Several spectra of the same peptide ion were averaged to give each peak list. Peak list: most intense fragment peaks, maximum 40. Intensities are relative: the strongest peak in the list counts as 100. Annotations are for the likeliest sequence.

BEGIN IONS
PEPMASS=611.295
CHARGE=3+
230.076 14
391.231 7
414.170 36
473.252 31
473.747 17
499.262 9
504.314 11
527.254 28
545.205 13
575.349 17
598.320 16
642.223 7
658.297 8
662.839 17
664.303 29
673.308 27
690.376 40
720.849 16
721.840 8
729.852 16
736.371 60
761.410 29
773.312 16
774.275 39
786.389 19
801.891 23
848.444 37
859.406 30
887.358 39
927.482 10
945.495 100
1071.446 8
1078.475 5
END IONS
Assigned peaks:
ion	m/z
y3	391.23
y4	504.31
y5	575.35
y6	690.38
y7	761.41
y8	848.44
y9	945.50
y9++	473.25
y11++	598.32
y12++	662.84
y13++	736.37
y14++	801.89
y15++	859.41
b3	230.08
b7	774.28
b8	887.36
b10	1071.45
y9-H2O	927.48
internal-FEH	414.17
internal-FEHI	527.25
internal-MFEH	545.21
y9++ isotope	473.75
Top candidate: GGDMFEHIPSADALMLK
Certainty: 99%
Mods: none; Monoisotopic mass: 1830.8644 Da; Explained intensity: 80%; Cleavages seen: 13 of 16; Protein: TRIBOA-glucoside O-methyltransferase BX7 (BX7, B1P123); Position in protein: 267-283; Species: Zea mays

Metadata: Organism: Zea mays. Precursors were fragmented using CID.